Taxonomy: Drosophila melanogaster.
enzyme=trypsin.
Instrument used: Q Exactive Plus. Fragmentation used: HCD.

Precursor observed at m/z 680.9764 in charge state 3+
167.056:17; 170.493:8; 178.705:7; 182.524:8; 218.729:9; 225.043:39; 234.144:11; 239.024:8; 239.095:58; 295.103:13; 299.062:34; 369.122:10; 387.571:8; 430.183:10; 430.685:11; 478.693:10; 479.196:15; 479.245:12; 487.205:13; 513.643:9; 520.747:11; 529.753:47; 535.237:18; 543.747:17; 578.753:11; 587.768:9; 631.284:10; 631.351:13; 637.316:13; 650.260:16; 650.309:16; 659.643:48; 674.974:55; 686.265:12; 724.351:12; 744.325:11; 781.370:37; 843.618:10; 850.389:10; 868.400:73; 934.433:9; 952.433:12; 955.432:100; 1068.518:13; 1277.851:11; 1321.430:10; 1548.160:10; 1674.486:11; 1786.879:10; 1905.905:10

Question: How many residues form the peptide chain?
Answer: Number of residues: 20.

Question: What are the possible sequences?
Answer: HSM[Oxidation]EKETNISSGSSASASSK
Confidence in the match: firm, 99%

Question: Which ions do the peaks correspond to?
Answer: 955.432: y11 | 868.400: y10 | 674.974: precursor-H2O³⁺ | 659.643: precursor-CH4SO³⁺ | 781.370: y9 | 535.237: b9-NH3²⁺ | 543.747: b9²⁺ | 1068.518: y12 | 637.316: y7 | 487.205: b8²⁺ | 724.351: y8 | 479.245: y5 | 952.433: y19²⁺ | 578.753: b10-NH3²⁺ | 430.685: b7²⁺ 13C | 234.144: y2 | 478.693: b8-NH3²⁺ | 430.183: b7²⁺ | 850.389: y10-H2O